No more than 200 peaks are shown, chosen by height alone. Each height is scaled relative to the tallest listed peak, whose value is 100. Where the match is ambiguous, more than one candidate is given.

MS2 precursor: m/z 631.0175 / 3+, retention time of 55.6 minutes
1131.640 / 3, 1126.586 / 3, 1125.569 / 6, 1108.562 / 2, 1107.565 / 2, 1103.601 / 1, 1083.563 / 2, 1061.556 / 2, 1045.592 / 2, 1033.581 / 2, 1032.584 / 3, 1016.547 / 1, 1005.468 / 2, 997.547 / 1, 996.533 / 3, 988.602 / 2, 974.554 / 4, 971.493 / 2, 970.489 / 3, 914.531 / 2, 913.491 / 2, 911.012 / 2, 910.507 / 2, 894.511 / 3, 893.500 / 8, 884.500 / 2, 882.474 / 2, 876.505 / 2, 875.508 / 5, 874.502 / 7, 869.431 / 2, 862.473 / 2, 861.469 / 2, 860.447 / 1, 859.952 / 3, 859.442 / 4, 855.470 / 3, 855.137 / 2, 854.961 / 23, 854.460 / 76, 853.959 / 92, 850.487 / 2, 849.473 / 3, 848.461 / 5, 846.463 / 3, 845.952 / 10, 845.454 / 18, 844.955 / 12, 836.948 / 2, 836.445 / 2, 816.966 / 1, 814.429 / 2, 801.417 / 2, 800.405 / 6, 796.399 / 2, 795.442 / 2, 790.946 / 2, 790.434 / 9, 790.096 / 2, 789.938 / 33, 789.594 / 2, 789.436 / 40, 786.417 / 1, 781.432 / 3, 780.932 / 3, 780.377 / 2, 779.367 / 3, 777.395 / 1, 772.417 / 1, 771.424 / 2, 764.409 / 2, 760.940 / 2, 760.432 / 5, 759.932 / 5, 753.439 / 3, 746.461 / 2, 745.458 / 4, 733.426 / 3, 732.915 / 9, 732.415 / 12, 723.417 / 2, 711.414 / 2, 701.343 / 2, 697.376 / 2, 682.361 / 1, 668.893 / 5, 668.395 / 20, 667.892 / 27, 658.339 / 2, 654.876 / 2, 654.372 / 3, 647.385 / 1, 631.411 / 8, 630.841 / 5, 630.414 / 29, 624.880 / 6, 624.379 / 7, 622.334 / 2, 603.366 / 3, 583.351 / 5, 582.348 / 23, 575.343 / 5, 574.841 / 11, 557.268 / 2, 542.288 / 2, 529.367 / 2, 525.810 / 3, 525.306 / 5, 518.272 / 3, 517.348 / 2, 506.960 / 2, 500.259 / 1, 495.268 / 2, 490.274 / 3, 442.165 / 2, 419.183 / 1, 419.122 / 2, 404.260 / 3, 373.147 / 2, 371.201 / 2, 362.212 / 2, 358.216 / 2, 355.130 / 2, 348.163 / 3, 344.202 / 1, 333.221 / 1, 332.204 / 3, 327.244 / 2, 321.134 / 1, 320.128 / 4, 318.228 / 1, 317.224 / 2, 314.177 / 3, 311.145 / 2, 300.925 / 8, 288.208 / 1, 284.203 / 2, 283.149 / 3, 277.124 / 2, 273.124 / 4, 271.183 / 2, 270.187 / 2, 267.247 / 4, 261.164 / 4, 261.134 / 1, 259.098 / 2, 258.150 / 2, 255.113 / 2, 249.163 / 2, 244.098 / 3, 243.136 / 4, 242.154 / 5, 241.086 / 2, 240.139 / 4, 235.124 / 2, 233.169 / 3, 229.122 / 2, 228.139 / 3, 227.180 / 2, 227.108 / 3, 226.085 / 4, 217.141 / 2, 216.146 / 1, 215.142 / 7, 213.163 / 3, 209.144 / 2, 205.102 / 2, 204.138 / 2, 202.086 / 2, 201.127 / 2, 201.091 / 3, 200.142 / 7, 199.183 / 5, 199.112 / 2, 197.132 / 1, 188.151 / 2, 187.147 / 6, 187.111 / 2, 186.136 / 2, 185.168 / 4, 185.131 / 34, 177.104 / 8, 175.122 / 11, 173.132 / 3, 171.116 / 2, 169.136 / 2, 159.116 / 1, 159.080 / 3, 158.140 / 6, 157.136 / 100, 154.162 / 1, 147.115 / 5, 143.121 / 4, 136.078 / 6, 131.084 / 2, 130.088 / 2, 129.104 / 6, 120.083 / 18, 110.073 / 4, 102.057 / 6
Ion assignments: y1 +R = 175.122; y2 +I = 288.208; y4 +FF = 582.348; y5 +D = 697.376; y7 +PV = 893.500; y8++ +R = 525.306; y9++ +V = 574.841; y10++ +V = 624.379; y11++ +S = 667.892; y12++ +E = 732.415; y13++ +N = 789.436; y14++ +E = 853.959; y15++ +I = 910.507; b2 +AI = 185.131; b3 +E = 314.177; b5 +NE = 557.268; y2-NH3 = 271.183; y8-NH3 = 1032.584; y9-NH3 = 1131.640; y14-H2O++ = 844.955; a2 = 157.136; internal-SV-CO = 159.116; internal-PV-CO = 169.136; internal-SV = 187.111; internal-PV = 197.132; internal-IE-CO = 215.142; internal-EN-H2O = 226.085; internal-FI-CO = 233.169; internal-IE = 243.136; internal-EN = 244.098; internal-FI = 261.164; imm E = 102.057; imm F = 120.083; a2 isotope = 158.140; b2 isotope = 186.136; internal-IE-CO isotope = 216.146; y8++ isotope = 525.810; y9++ isotope = 575.343; y4 isotope = 583.351; y10++ isotope = 624.880; y11++ isotope = 668.395; y11++ 2nd isotope = 668.893; y12++ isotope = 732.915; y13++ isotope = 789.938; y13++ 2nd isotope = 790.434; y14-H2O++ isotope = 845.454; y14-H2O++ 2nd isotope = 845.952; y14++ isotope = 854.460; y14++ 2nd isotope = 854.961; y14++ 3rd isotope = 855.470; y7 isotope = 894.511; y15++ isotope = 911.012; y8-NH3 isotope = 1033.581
Leading candidate: AIENESVVRPVDFFIR
Confidence: confident
Mods: none
Formula: C86H135N23O25
Calculated monoisotopic mass: 1889.9999 Da
Precursor mass error: +16.2 ppm
Bond coverage: 13 of 15
Termini: one end was not made by the enzyme
Order not fixed by the main ion series: P10-V11

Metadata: Sample details: material: bacterial cells; medium: meat simulation medium; time: exponential growth phase. Enzyme used for proteolysis: trypsin. Measured on Q Exactive HF-X (HCD).